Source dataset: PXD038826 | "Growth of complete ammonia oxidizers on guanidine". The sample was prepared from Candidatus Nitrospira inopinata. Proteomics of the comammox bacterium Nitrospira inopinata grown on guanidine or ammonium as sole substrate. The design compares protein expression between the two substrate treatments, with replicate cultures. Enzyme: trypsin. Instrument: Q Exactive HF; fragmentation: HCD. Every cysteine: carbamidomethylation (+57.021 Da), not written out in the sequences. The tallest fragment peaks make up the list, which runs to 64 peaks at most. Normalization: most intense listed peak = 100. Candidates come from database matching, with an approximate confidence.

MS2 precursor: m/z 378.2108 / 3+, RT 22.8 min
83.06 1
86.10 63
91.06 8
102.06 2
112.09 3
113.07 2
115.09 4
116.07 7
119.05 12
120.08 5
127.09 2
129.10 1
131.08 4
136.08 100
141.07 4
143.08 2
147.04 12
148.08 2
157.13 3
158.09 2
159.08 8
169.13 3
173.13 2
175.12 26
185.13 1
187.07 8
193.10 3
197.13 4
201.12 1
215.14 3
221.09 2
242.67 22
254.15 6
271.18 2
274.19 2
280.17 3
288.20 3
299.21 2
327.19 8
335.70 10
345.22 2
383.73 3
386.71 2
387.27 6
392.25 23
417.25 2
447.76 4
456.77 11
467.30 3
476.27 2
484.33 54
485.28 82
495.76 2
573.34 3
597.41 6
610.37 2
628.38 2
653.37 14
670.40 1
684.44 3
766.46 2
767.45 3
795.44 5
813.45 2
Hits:
1) YGELPRLER 0.98
Formula: C50H81N15O15
Monoisotopic mass: 1131.6037 Da
Mass error: +6.1 ppm
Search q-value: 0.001
Protein match: Chaperone protein ClpB (clpB, A0A0S4KRL9)
Protein positions: 502-510
Order taken from the database: P5-R6, L7-E8
Assigned peaks: 175.12 [y1], 417.25 [y3], 670.40 [y5], 335.70 [y5^2], 392.25 [y6^2], 456.77 [y7^2], 485.28 [y8^2], 221.09 [b2], 158.09 [y1-NH3], 653.37 [y5-NH3], 327.19 [y5-NH3^2], 766.46 [y6-NH3], 383.73 [y6-NH3^2], 447.76 [y7-H2O^2], 476.27 [y8-H2O^2], 193.10 [a2], 159.08 [int(GE-CO)], 187.07 [int(GE)], 86.10 [L/I immonium], 102.06 [E immonium], 112.09 [R-NH3 immonium], 136.08 [Y immonium]